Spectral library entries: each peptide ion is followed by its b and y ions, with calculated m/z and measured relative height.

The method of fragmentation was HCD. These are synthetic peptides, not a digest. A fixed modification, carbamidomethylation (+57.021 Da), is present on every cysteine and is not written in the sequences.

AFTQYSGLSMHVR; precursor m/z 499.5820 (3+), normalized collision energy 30
175.1190 ... 210 y1
206.1268 ... 150 y3²⁺
219.1128 ... 460 b2
271.6470 ... 80 y4²⁺
274.1874 ... 190 y2
315.1630 ... 290 y5²⁺
320.1605 ... 100 b3
371.7051 ... 90 y6²⁺
400.2158 ... 220 y7²⁺
411.2463 ... 440 y3
443.7318 ... 460 y8²⁺
525.2635 ... 640 y9²⁺
542.2867 ... 320 y4
589.2928 ... 110 y10²⁺
629.3188 ... 970 y5
639.8166 ... 280 y11²⁺
742.4028 ... 210 y6
799.4243 ... 650 y7
886.4564 ... 1000 y8
1049.5197 ... 930 y9

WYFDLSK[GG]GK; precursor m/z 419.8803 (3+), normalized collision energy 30
147.1128 ... 60 y1
204.1343 ... 460 y2
267.1557 ... 70 y4²⁺
323.6978 ... 20 y5²⁺
350.1499 ... 320 b2
446.2722 ... 520 y3
497.2183 ... 70 b3
533.3042 ... 1000 y4
612.2453 ... 170 b4
646.3882 ... 240 y5
725.3293 ... 20 b5
761.4152 ... 260 y6
908.4836 ... 60 y7

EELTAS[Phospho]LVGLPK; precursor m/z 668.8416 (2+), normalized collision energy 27
147.1128 ... 220 y1
244.1656 ... 1000 y2
259.0925 ... 480 b2
357.2496 ... 170 y3
372.1765 ... 200 b3
414.2711 ... 500 y4
483.2570 ... 100 y9²⁺
513.3395 ... 190 y5
539.7990 ... 210 y10²⁺
793.4219 ... 300 y7
864.4590 ... 390 y8
965.5067 ... 510 y9
1078.5908 ... 230 y10

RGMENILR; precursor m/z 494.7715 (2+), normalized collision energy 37
175.1190 ... 1000 y1
214.1299 ... 11 b2
288.2030 ... 67 y2
294.6316 ... 22 b5²⁺
345.1703 ... 56 b3
401.2871 ... 44 y3
474.2129 ... 211 b4
515.3300 ... 189 y4
588.2559 ... 722 b5
644.3726 ... 89 y5
701.3399 ... 411 b6
775.4131 ... 122 y6
814.4240 ... 189 b7
832.4346 ... 433 y7

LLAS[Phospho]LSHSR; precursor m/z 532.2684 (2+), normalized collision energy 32
175.1190 ... 500 y1
227.1754 ... 1000 b2
262.1510 ... 220 y2
298.2125 ... 90 b3
300.1666 ... 40 y5²⁺
383.6658 ... 60 y6²⁺
399.2099 ... 280 y3
419.1844 ... 150 y7²⁺
475.7264 ... 410 y8²⁺
486.2419 ... 830 y4
599.3260 ... 470 y5
766.3243 ... 230 y6
837.3615 ... 320 y7
950.4455 ... 110 y8

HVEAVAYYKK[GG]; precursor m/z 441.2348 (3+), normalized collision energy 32
237.1346 ... 340 b2
261.1557 ... 60 y1
358.1923 ... 30 y4²⁺
366.1772 ... 200 b3
389.2507 ... 430 y2
437.2143 ... 1000 b4
536.2827 ... 530 b5
552.3140 ... 600 y3
607.3198 ... 280 b6
715.3774 ... 280 y4
770.3832 ... 50 b7
786.4145 ... 200 y5

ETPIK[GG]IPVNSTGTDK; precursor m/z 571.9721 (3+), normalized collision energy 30
147.1128 ... 60 y1
231.0975 ... 190 b2
262.1397 ... 40 y2
420.2089 ... 110 y4
459.7300 ... 480 y9²⁺
516.2720 ... 40 y10²⁺
521.2566 ... 160 y5
608.2886 ... 280 y6
637.3409 ... 100 y11²⁺
683.3723 ... 50 b5
693.8830 ... 30 y12²⁺
722.3315 ... 810 y7
742.4094 ... 720 y13²⁺
821.4000 ... 170 y8
918.4527 ... 1000 y9
1031.5367 ... 150 y10
1273.6747 ... 50 y11

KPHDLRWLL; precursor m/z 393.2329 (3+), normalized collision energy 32
132.1019 ... 1000 y1
226.1550 ... 461 b2
239.6241 ... 45 b4²⁺
245.1860 ... 112 y2
363.2139 ... 56 b3
374.2166 ... 360 b6²⁺
467.2563 ... 169 b7²⁺
476.7718 ... 596 y7²⁺
478.2408 ... 90 b4
523.7983 ... 135 b8²⁺
525.2982 ... 169 y8²⁺
587.3664 ... 292 y4
591.3250 ... 56 b5
700.4504 ... 528 y5
747.4260 ... 79 b6
815.4774 ... 742 y6
933.5054 ... 34 b7
952.5363 ... 135 y7